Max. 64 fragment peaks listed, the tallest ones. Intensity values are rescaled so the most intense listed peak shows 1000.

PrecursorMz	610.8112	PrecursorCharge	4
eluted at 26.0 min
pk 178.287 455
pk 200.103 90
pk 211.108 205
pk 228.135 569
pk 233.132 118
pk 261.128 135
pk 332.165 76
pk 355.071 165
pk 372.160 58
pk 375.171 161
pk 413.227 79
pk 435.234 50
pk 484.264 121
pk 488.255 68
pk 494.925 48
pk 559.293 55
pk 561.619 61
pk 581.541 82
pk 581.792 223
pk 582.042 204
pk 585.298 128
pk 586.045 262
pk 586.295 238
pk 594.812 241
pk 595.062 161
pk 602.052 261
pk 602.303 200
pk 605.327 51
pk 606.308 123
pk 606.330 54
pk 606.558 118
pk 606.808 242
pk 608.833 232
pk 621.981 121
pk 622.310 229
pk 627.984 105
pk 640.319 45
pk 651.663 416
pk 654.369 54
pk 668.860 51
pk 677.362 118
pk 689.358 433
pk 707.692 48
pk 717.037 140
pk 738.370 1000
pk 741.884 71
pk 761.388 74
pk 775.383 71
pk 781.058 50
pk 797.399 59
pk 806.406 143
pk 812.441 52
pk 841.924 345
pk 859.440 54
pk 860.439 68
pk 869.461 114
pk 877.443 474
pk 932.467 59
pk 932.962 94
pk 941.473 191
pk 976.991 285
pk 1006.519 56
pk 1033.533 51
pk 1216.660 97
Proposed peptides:
  VQM[Oxidation]LAQAAEEHPLHGGTGIAHTR (prob. 99%)
Mods: oxidation on M3; Molecular formula: C103H166N34O33S; Calculated monoisotopic mass: 2439.2077 Da; Mass error: +3.3 ppm; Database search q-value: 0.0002; Protein match: Glutamine--fructose-6-phosphate aminotransferase [isomerizing] (glmS, Q8XEG2); Protein positions: 52-74; Protein's organism: Escherichia coli; Neutral mass: 2439.216 Da
Ion assignments: 200.10 = internal AQ, 211.11 = b2-NH3, 228.14 = b2, 233.13 = internal M[Oxidation]L-CO, 261.13 = internal M[Oxidation]L, 332.17 = internal M[Oxidation]LA, 375.17 = b3, 413.23 = y3, 435.23 = y9(2+), 484.26 = y4, 488.26 = b4, 494.93 = y14(3+), 559.29 = b5, 561.62 = y16(3+), 585.30 = y17(3+), 586.05 = y22(4+), 586.30 = y22(4+)+i, 594.81 = precursor-CH4SO(4+), 595.06 = precursor-CH4SO(4+)+i, 606.31 = precursor-H2O(4+), 606.56 = precursor-NH3(4+), 606.81 = precursor-NH3(4+)+i, 608.83 = y12(2+), 627.98 = y18(3+), 651.66 = y19(3+), 654.37 = y6, 677.36 = y13(2+), 689.36 = y20(3+), 738.37 = y21(3+), 741.88 = y14(2+), 781.06 = y22(3+), 797.40 = y15-H2O(2+), 806.41 = y15(2+), 812.44 = y8, 841.92 = y16(2+), 869.46 = y9, 877.44 = y17(2+), 932.47 = y18-H2O(2+), 932.96 = y18-NH3(2+), 941.47 = y18(2+), 976.99 = y19(2+), 1006.52 = y10, 1033.53 = y20(2+), 1216.66 = y12

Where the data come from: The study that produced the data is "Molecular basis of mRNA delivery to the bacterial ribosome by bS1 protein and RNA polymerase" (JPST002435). Organism: Escherichia coli. Whole-cell cross-linking of E. coli, RpoB pull-down, digestion, peptide size-exclusion chromatography fractionation; LC-MS/MS on Orbitrap Fusion Lumos. Sample conditions: fraction: peptide SEC fraction 8. enzyme=trypsin. Instrument: Orbitrap Fusion Lumos, HCD.